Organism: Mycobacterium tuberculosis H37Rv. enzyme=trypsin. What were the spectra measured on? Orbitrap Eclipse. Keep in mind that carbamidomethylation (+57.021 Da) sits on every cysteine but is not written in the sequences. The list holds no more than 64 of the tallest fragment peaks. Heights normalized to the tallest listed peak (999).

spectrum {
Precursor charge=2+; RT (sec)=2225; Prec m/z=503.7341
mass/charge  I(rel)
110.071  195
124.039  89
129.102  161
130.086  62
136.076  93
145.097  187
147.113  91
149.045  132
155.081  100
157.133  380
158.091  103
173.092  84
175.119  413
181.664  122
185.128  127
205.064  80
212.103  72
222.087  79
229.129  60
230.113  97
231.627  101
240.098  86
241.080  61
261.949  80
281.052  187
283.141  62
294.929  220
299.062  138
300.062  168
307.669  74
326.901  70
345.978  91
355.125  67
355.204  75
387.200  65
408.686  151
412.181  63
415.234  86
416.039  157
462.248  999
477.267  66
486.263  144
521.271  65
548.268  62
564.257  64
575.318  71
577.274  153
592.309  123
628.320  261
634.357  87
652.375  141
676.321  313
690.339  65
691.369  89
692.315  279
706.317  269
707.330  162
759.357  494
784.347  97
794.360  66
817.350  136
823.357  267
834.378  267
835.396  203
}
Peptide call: ATQEDPW[+3.9949]R
Probability correct: 90%
Mods: oxidation to kynurenine on W7; Chemical formula: C42H63N13O16; Monoisotopic mass: 1005.4516 Da; Precursor mass error: +2.1 ppm; Measured neutral mass: 1005.454 Da; Residues the ladder does not order: A1-T2, P6-W7
Peak identities: {"y1": 175.119, "y3": 462.248, "y4": 577.274, "y5": 706.317, "y6": 834.378, "b2": 173.092, "y1-NH3": 158.091, "y6-NH3": 817.350, "y6-H2O 2+": 408.686, "b2-H2O": 155.081, "b3-H2O": 283.141, "b4-H2O": 412.181, "a2": 145.097}